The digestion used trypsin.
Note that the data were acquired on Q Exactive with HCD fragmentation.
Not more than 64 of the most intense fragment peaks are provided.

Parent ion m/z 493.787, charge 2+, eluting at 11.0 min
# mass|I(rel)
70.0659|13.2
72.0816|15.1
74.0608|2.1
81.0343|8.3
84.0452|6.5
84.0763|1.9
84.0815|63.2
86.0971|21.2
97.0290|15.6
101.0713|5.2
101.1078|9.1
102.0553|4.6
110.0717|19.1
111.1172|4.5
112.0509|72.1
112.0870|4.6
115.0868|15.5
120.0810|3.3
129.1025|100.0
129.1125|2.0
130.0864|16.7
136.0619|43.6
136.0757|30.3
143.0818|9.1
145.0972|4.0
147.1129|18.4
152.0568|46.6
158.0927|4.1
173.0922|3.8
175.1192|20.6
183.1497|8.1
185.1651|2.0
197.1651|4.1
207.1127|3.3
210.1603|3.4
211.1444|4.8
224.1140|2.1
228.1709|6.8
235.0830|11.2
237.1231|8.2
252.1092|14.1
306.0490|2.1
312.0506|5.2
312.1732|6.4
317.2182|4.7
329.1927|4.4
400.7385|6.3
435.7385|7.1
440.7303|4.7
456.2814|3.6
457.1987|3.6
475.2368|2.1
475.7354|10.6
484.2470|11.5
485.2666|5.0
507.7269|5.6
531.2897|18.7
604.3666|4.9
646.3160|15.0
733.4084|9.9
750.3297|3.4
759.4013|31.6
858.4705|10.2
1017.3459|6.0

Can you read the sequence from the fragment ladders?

Precursor m/z = 493.787, charge = 2+, neutral mass = 985.559 Da.

The y series is read from the C-terminus and starts from water plus a proton (19.018):
y1 175.1192: +156.1014 = R
y3 329.1927: +154.0735 = possibly G + P (order not shown)
y5 531.2897: +202.0970 = possibly A + M, or C + V, or T + T (order not shown)
y6 646.3160: +115.0263 = D
y7 759.4013: +113.0853 = L/I
y8 858.4705: +99.0692 = V
Remainder from the last y ion to MH+: 128.10 = K

b series, read from the N-terminus, beginning at a proton (1.007):
b2 228.1709: +227.1636 = possibly K + V (order not shown)
b4 456.2814: +228.1105 = possibly D + L/I, or E + V, or M + P (order not shown)

The steps fix KVLD<202.0970><154.0735>R, where a mass stands for residues that they leave open. Any L could be I.

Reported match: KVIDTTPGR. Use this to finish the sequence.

The gap of 202.0970 is TT, calculated 202.095.
The gap of 154.0735 is PG, calculated 154.074.
The peptide's calculated mass is 985.556 Da.

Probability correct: 99%
What each peak is: 70.0659 -> Imm-P; 72.0816 -> Imm-V; 74.0608 -> Imm-T; 84.0815 -> Imm-K-NH3; 86.0971 -> Imm-L/I; 101.1078 -> a1; 112.0870 -> Imm-R-NH3; 129.1125 -> Imm-R; 158.0927 -> y1-NH3; 175.1192 -> y1; 207.1127 -> y4-NH3^2+; 210.1603 -> b2-H2O; 211.1444 -> b2-NH3; 228.1709 -> b2; 329.1927 -> y3; 456.2814 -> b4; 531.2897 -> y5; 646.3160 -> y6; 759.4013 -> y7; 858.4705 -> y8